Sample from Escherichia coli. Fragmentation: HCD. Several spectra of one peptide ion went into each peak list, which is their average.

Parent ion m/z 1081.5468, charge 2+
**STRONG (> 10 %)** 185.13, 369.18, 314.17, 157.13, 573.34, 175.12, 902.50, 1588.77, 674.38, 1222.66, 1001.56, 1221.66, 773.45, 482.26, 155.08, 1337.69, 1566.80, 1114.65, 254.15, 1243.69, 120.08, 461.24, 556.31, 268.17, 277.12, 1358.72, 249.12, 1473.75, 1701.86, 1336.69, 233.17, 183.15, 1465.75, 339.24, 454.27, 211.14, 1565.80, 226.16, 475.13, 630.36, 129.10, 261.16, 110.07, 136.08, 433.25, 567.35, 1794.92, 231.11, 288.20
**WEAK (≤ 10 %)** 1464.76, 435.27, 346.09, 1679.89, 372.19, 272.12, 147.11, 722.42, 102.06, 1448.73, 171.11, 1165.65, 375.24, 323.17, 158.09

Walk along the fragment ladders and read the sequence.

The precursor ion (m/z 1081.5468, charge 2+) has a neutral mass of 2161.079 Da.

The y-ion series, read from the C-terminus, with a start of 19.018 (water plus a proton):
y1 175.12: +156.10 = R
y2 288.20: +113.08 = L/I
y3 375.24: +87.04 = S
y5 573.34: +198.10 = perhaps P + T (order unknown)
y6 674.38: +101.04 = T
y7 773.45: +99.07 = V
y8 902.50: +129.05 = E
y9 1001.56: +99.06 = V
y10 1114.65: +113.09 = L/I
y11 1243.69: +129.04 = E
y12 1358.72: +115.03 = D
y13 1473.75: +115.03 = D
y14 1588.77: +115.02 = D
y15 1701.86: +113.09 = L/I
Final y -> MH+: 460.23 = an open gap

Starting from a proton (1.007), the b series reads from the N-terminus:
b2 185.13: +184.12 = perhaps A + L/I (order unknown)
b3 314.17: +129.04 = E
b4 461.24: +147.07 = F

Partial sequence: [184.12]EFLDDDELVEVT[198.10]SLR. Any L could be I.

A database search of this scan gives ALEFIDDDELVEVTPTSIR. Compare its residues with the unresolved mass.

184.12: AL, 184.121 by calculation
198.10: PT, 198.100 by calculation
Its calculated mass is 2161.079 Da, and the precursor gives 2161.079.

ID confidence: 0.99
Peak annotations: y1 (175.12), y2 (288.20), y3 (375.24), y5 (573.34), y6 (674.38), y7 (773.45), y8 (902.50), y9 (1001.56), y10 (1114.65), y11 (1243.69), y12 (1358.72), y13 (1473.75), y14 (1588.77), y15 (1701.86), b2 (185.13), b3 (314.17), b4 (461.24), y1-NH3 (158.09), b5-H2O (556.31), a2 (157.13), a4 (433.25), FI-CO internal (233.17), EF-CO internal (249.12), FI internal (261.16), EF internal (277.12), DDD internal (346.09), DDDE internal (475.13), imm. E (102.06), imm. F (120.08)